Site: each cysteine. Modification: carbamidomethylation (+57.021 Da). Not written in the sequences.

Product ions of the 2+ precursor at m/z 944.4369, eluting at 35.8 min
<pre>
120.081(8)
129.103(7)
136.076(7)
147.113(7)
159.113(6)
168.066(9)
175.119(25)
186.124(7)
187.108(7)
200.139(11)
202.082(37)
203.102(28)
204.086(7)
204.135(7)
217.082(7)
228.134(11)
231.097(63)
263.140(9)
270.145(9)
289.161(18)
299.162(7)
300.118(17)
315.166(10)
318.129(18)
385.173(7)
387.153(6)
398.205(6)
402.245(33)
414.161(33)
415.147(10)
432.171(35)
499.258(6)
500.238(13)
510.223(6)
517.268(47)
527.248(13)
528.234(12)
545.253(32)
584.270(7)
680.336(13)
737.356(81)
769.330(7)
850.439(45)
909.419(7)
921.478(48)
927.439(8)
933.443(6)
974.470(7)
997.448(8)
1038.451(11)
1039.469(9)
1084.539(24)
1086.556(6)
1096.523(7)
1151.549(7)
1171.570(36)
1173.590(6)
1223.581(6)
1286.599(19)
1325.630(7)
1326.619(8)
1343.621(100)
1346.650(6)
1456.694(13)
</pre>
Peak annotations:
  1343.621 y12
  737.356 y6
  231.097 b2
  921.478 y8
  517.268 y4
  850.439 y7
  202.082 internal-SN
  1171.570 y10
  432.171 b4
  402.245 y3
  414.161 b4-H2O
  545.253 b5
  203.102 a2
  175.119 y1
  1084.539 y9
  1286.599 y11
  289.161 y2
  318.129 b3
  300.118 b3-H2O
  1456.694 y13
  527.248 b5-H2O
  680.336 y5
  528.234 b5-NH3
  200.139 internal-NI-CO
  228.134 internal-NI
  415.147 b4-NH3
  315.166 internal-SNI
  584.270 b6-H2O
  136.076 imm(Y)
  217.082 internal-ES
  499.258 y4-H2O
Match: TESNIGDSYALGYDINR
Conf.: 0.99
PTMs: none; Error: -2.9 ppm; Explained intensity: 78%; Bonds covered: 15 of 16; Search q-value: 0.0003; Measured neutral mass: 1886.859 Da

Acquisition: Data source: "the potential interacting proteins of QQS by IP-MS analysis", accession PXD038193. The sample derives from Arabidopsis thaliana. Experimental condition: material: anthers; time: flower stage 12-15; genotype: QQS overexpression (35S:QQS-Flag); extract: anti-FLAG immunoprecipitation. The sample was digested using trypsin. Instrument = LTQ; fragmentation = HCD.